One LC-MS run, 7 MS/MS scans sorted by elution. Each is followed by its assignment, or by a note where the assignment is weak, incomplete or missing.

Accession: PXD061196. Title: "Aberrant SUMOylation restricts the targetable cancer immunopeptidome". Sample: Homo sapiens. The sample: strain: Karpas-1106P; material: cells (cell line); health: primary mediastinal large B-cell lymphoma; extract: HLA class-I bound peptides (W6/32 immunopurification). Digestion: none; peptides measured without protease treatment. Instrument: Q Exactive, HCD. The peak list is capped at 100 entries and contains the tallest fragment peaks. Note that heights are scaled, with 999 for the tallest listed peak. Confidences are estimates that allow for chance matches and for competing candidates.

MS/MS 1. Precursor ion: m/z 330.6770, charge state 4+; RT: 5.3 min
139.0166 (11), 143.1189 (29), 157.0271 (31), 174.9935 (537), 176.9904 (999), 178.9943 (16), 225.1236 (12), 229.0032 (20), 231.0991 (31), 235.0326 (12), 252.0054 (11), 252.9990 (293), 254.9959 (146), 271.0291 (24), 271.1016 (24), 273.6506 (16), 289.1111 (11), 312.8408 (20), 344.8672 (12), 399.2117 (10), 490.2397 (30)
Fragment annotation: none made
Plausible peptides: unassigned

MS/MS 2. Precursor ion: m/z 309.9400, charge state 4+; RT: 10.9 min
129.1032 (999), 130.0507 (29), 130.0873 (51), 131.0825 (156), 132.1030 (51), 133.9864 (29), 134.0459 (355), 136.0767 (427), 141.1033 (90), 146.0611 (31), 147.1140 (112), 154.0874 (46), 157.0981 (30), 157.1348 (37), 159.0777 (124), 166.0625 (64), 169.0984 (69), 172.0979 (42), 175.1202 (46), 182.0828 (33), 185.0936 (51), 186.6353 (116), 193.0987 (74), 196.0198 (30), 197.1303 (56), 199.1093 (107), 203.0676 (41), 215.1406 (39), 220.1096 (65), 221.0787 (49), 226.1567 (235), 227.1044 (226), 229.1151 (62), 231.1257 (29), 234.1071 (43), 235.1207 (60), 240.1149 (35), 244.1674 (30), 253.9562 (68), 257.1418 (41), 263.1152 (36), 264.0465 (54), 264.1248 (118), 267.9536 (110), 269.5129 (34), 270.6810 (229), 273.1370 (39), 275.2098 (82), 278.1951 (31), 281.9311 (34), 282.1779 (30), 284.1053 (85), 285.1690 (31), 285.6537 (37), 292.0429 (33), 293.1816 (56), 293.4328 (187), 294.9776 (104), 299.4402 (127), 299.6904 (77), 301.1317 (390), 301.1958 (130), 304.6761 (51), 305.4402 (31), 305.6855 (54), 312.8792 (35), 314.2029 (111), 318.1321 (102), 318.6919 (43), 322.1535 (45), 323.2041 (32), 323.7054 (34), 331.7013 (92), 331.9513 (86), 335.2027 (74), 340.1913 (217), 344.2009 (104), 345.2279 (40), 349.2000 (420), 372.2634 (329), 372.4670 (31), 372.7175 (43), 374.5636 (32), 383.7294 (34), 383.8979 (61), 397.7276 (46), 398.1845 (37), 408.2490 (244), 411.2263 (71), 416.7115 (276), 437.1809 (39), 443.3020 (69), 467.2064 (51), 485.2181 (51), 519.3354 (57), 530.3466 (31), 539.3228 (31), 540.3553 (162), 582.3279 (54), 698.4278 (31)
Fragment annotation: 147.1140 -> y1; 275.2098 -> y2; 372.2634 -> y3; 186.6353 -> y3^2; 443.3020 -> y4; 540.3553 -> y5; 270.6810 -> y5^2; 698.4278 -> y7; 227.1044 -> b2; 340.1913 -> b3; 411.2263 -> b4; 539.3228 -> b5; 349.2000 -> b7^2; 397.7276 -> b8^2; 129.1032 -> y1-H2O; 130.0873 -> y1-NH3; 304.6761 -> b6-H2O^2; 199.1093 -> a2; 305.4402 -> parent-H2O^4; 305.6855 -> parent-NH3^4
Plausible peptides:
1) PELAKSAPAPKK	0.98
Modifications: none
Formula: C56H97N15O16
Error: +5.7 ppm
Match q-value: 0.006
Order taken from the database: P1-E2, S6-A7

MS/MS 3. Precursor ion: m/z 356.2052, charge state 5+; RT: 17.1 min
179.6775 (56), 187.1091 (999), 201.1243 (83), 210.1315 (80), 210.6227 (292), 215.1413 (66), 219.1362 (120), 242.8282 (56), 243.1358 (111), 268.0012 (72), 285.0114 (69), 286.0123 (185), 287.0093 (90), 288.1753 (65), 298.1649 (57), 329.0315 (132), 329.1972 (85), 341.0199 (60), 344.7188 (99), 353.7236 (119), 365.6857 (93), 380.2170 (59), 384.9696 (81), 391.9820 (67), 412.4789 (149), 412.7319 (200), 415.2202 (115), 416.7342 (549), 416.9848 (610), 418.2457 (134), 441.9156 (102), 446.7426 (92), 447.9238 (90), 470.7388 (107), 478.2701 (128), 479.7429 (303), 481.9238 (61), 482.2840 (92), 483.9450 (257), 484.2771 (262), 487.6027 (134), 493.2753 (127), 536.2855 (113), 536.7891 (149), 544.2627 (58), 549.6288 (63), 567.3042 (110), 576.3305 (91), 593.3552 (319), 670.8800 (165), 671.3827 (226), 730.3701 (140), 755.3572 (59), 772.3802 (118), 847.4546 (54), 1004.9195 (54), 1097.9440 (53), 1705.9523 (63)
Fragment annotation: none made
Plausible peptides: no confident match

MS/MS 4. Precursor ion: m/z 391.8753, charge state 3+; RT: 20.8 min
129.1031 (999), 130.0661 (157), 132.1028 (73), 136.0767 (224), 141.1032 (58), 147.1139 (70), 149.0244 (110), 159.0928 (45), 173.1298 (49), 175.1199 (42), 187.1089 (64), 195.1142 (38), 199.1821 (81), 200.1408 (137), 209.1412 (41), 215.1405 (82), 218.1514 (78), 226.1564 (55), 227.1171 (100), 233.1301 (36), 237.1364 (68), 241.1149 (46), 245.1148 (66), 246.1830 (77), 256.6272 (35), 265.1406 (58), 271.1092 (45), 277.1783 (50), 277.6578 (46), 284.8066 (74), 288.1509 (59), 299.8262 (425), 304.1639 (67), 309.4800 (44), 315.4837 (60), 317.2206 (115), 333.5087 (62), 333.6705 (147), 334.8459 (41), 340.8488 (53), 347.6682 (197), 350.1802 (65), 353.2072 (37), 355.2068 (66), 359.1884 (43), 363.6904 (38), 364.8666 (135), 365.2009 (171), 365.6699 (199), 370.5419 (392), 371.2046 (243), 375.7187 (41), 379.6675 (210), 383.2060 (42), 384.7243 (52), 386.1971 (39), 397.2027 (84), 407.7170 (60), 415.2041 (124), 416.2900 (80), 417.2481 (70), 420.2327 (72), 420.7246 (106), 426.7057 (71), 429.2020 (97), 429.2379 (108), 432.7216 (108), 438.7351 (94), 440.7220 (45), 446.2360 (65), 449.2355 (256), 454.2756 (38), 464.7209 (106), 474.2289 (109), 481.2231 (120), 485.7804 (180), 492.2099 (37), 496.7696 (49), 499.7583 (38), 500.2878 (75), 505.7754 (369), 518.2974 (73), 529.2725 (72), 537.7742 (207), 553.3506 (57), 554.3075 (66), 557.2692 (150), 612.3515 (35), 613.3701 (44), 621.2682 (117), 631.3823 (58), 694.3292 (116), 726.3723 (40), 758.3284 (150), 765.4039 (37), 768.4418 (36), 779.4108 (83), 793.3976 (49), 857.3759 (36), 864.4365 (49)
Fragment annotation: 246.1830 -> y2; 317.2206 -> y3; 416.2900 -> y4; 553.3506 -> y5; 277.1783 -> y5^2; 288.1509 -> b2; 474.2289 -> b3; 621.2682 -> b4; 758.3284 -> b5; 379.6675 -> b5^2; 429.2020 -> b6^2; 464.7209 -> b7^2; 557.2692 -> b4-CH4SO; 694.3292 -> b5-CH4SO; 793.3976 -> b6-CH4SO; 864.4365 -> b7-CH4SO; 446.2360 -> a3; 370.5419 -> parent-CH4SO^3; 386.1971 -> parent-NH3^3; 159.0928 -> immonium W
Plausible peptides:
1) RMWM[Oxidation]HVAKV	0.90
Modifications: oxidation on M4
Formula: C52H84N16O11S2
Error: +8.0 ppm
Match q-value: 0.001
Order taken from the database: R1-M2, K8-V9

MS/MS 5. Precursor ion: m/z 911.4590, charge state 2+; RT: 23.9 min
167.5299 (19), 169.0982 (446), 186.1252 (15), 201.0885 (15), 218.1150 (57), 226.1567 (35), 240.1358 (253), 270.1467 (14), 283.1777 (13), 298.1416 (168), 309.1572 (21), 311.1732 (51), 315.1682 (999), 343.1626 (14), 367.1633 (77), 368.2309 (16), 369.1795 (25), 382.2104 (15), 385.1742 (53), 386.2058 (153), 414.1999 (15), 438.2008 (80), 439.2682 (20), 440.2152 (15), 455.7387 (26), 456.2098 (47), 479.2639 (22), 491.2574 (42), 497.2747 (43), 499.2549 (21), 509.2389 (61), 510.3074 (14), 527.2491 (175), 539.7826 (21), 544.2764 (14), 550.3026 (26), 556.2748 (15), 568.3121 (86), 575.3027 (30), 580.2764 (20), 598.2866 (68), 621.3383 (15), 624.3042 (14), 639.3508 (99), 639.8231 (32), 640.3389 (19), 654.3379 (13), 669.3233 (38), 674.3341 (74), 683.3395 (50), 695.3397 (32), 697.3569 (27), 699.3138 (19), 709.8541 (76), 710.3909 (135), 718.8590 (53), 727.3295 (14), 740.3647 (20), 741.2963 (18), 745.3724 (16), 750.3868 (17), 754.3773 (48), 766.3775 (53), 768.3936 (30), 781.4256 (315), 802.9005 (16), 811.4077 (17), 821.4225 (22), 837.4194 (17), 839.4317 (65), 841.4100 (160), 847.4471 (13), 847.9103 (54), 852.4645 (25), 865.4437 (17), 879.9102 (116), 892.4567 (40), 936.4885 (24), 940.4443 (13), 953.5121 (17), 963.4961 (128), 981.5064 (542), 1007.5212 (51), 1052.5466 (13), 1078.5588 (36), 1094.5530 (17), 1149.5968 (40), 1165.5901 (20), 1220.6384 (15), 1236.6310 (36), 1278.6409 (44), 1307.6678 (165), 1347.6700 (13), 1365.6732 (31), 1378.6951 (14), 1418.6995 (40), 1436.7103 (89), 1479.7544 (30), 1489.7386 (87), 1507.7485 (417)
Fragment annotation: 218.1150 -> y3; 315.1682 -> y4; 386.2058 -> y5; 544.2764 -> y7; 841.4100 -> y10; 201.0885 -> b2; 298.1416 -> b3; 497.2747 -> b5; 568.3121 -> b6; 697.3569 -> b7; 768.3936 -> b8; 839.4317 -> b9; 455.7387 -> b10^2; 981.5064 -> b11; 491.2574 -> b11^2; 1078.5588 -> b12; 539.7826 -> b12^2; 1149.5968 -> b13; 575.3027 -> b13^2; 1278.6409 -> b14; 639.8231 -> b14^2; 1365.6732 -> b15; 683.3395 -> b15^2; 1436.7103 -> b16; 718.8590 -> b16^2; 1507.7485 -> b17; 754.3773 -> b17^2; 802.9005 -> b18^2; 479.2639 -> b5-H2O; 550.3026 -> b6-H2O; 750.3868 -> b8-H2O; 821.4225 -> b9-H2O; 892.4567 -> b10-H2O; 963.4961 -> b11-H2O; 1347.6700 -> b15-H2O; 674.3341 -> b15-H2O^2; 1418.6995 -> b16-H2O; 709.8541 -> b16-H2O^2; 1489.7386 -> b17-H2O; 745.3724 -> b17-H2O^2; 270.1467 -> a3; 953.5121 -> a11; 1479.7544 -> a17; 169.0982 -> internal AP; 226.1567 -> internal PK; 240.1358 -> internal AAP; 311.1732 -> internal AAAP; 343.1626 -> internal AAEA; 368.2309 -> internal APKA; 369.1795 -> internal APAE; 385.1742 -> internal PAES; 456.2098 -> internal PAESA; 527.2491 -> internal PAESAA
Plausible peptides:
1) EAPKAAEAAAAPAESAAPAAG	0.99
Modifications: none
Formula: C77H124N22O29
Error: +7.1 ppm
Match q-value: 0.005
Order taken from the database: E1-A2, K4-A5, A19-G21

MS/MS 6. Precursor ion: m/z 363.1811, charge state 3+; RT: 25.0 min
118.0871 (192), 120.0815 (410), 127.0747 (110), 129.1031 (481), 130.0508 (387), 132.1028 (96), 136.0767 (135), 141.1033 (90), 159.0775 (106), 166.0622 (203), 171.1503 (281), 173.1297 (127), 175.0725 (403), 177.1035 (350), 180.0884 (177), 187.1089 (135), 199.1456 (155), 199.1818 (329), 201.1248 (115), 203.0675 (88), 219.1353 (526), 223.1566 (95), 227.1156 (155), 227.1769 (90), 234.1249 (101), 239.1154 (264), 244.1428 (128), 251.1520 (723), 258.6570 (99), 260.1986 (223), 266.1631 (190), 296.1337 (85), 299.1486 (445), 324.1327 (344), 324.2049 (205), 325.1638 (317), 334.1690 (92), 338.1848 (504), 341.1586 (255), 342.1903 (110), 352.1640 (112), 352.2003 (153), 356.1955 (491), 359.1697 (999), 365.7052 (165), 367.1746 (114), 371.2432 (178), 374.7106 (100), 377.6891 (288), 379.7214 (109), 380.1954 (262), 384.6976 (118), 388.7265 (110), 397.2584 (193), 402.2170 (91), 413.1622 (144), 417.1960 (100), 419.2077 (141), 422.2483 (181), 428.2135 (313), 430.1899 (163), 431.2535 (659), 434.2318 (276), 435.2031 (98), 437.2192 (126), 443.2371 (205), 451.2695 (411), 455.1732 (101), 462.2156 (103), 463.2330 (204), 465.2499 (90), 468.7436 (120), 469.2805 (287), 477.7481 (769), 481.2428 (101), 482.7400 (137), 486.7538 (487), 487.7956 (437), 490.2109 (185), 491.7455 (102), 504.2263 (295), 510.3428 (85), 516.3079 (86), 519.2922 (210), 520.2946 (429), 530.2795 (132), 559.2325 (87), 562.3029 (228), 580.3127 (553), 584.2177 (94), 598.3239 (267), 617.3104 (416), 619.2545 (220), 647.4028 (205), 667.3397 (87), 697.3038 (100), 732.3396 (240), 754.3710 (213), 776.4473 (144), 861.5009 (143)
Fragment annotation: 118.0871 -> y1; 219.1353 -> y2; 356.1955 -> y3; 469.2805 -> y4; 598.3239 -> y5; 443.2371 -> y7^2; 486.7538 -> y8^2; 203.0675 -> b2; 359.1697 -> b3; 180.0884 -> b3^2; 490.2109 -> b4; 619.2545 -> b5; 732.3396 -> b6; 435.2031 -> b7^2; 201.1248 -> y2-H2O; 338.1848 -> y3-H2O; 451.2695 -> y4-H2O; 580.3127 -> y5-H2O; 434.2318 -> y7-H2O^2; 477.7481 -> y8-H2O^2; 341.1586 -> b3-H2O; 175.0725 -> a2; 462.2156 -> a4; 352.2003 -> internal IHT; 380.1954 -> internal EIH; 417.1960 -> internal RME; 481.2428 -> internal EIHT; 504.2263 -> internal SRME; 530.2795 -> internal RMEI
Plausible peptides:
1) DSRMEIHTV	0.99
Modifications: none
Formula: C44H74N14O16S
Error: +8.0 ppm
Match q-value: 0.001
Order taken from the database: none

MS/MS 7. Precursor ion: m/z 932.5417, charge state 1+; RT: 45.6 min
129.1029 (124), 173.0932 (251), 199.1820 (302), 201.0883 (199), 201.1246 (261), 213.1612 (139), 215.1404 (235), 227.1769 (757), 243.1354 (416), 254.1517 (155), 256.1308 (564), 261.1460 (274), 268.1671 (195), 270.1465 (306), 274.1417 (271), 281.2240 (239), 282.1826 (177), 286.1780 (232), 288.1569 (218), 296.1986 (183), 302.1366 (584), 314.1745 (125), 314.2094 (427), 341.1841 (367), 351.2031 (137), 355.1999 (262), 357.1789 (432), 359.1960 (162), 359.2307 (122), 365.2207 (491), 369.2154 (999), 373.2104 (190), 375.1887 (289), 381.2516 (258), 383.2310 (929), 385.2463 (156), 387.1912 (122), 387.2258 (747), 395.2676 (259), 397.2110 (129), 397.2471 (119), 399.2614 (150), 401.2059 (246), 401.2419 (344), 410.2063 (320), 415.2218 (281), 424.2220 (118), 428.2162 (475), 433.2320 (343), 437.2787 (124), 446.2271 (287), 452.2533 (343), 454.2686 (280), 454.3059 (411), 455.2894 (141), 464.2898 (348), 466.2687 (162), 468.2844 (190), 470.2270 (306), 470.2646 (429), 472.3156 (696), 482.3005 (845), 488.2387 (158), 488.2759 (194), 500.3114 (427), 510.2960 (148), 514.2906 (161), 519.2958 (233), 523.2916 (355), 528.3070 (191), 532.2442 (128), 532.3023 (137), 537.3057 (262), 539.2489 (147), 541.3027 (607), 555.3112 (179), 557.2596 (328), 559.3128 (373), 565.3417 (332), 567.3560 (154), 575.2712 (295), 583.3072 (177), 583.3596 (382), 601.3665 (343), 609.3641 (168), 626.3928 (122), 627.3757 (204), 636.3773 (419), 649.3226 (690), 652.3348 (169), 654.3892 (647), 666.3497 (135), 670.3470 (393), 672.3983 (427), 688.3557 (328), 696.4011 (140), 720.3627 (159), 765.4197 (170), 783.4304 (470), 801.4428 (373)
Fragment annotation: 261.1460 -> y2; 433.2320 -> y4; 532.3023 -> y5; 227.1769 -> b2; 314.2094 -> b3; 401.2419 -> b4; 500.3114 -> b5; 672.3983 -> b7; 801.4428 -> b8; 243.1354 -> y2-H2O; 314.1745 -> y3-H2O; 415.2218 -> y4-H2O; 514.2906 -> y5-H2O; 688.3557 -> y7-H2O; 383.2310 -> b4-H2O; 482.3005 -> b5-H2O; 654.3892 -> b7-H2O; 783.4304 -> b8-H2O; 199.1820 -> a2; 472.3156 -> a5; 256.1308 -> internal SSV-H2O; 270.1465 -> internal LSS-H2O; 274.1417 -> internal SSV; 288.1569 -> internal LSS; 302.1366 -> internal TAE; 359.1960 -> internal SVTA; 375.1887 -> internal SSVT; 387.2258 -> internal LSSV; 401.2059 -> internal VTAE
Plausible peptides:
1) LLSSVTAEL	0.90
Modifications: none
Formula: C41H73N9O15
Error: +12.7 ppm
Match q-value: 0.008
Order taken from the database: T6-A7